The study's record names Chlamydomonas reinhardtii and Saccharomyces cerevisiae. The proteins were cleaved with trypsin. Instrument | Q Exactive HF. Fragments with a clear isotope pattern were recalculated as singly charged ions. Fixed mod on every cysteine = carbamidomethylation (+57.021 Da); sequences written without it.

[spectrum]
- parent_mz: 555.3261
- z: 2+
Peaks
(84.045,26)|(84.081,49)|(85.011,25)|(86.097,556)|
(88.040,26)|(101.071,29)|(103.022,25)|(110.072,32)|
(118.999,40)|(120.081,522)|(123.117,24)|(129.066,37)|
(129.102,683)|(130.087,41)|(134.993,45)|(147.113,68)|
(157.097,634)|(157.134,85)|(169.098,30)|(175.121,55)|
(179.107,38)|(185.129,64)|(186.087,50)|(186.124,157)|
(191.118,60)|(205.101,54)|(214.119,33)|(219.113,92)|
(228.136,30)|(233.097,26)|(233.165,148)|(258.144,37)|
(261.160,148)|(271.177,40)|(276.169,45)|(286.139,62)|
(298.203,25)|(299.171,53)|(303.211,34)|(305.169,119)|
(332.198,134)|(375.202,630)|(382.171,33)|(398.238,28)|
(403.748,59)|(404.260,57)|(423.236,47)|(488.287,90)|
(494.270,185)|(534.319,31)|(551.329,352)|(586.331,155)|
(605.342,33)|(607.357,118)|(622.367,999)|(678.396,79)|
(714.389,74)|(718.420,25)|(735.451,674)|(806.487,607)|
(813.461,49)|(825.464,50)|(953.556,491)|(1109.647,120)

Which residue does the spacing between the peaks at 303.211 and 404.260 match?
It works out to 101.049, which fits threonine (T) (residue mass 101.048).

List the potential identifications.
* [Carbamyl]-IFAIAFTRK (90%)

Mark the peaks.
147.113,y1
303.211,y2
404.260,y3
551.329,y4
276.169,y4++
622.367,y5
735.451,y6
806.487,y7
403.748,y7++
953.556,y8
157.097,b1
375.202,b3
488.287,b4
130.087,y1-NH3
605.342,y5-NH3
718.420,y6-NH3
129.102,a1
1109.647,parent
157.134,int. AI-CO
185.129,int. AI
191.118,int. FA-CO
219.113,int. FA
332.198,int. FAI
84.081,immonium K-NH3
86.097,immonium L/I
120.081,immonium F

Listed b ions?
b1, b3 and b4.

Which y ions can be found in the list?
y1, y2, y3, y4, y5, y6, y7 and y8.